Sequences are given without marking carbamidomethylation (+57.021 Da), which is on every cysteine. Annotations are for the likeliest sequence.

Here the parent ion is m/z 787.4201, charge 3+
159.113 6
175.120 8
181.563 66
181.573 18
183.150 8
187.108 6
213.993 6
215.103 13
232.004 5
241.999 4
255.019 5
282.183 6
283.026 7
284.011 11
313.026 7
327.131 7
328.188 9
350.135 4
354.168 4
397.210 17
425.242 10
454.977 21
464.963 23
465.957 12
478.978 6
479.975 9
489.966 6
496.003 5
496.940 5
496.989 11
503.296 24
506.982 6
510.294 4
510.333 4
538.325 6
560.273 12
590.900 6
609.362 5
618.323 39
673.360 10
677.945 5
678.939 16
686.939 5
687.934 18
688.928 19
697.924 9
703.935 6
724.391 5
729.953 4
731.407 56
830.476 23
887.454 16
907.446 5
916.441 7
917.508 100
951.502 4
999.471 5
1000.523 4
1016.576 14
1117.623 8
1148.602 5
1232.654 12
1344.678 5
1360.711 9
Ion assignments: y8 at 917.508; y6 at 731.407; y5 at 618.323; y4 at 503.296; y7 at 830.476; PIAD internal at 397.210; b8 at 887.454; y9 at 1016.576; b2 at 215.103; PIADY internal at 560.273; y11 at 1232.654; PIADYI internal at 673.360; b4 at 425.242; y12 at 1360.711; b3 at 328.188; y1 at 175.120; y10 at 1117.623; PIA internal at 282.183; b5 at 538.325; a2 at 187.108; b7 at 724.391; b6 at 609.362; b12 at 1344.678; a5 at 510.333; ADY internal at 350.135
Best candidate: VDLPIADYIQDTVSVLDQSLR
Conf.: 99%
Modifications: none | Formula: C104H170N26O36 | Calculated monoisotopic mass: 2359.2271 Da | Intensity explained: 53% | Source protein: RQC trigger complex helicase SLH1 (SLH1, P53327) | Organism: Saccharomyces cerevisiae | Neutral mass: 2359.238 Da | Order not shown by the fragments: V1-D2, Q18-L20

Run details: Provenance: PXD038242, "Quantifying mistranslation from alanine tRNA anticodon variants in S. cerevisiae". The sample was obtained from Saccharomyces cerevisiae. Experimental condition: material: cells; medium: medium lacking leucine and uracil. Digestion was done with trypsin. Recorded with HCD fragmentation (instrument: Orbitrap Eclipse).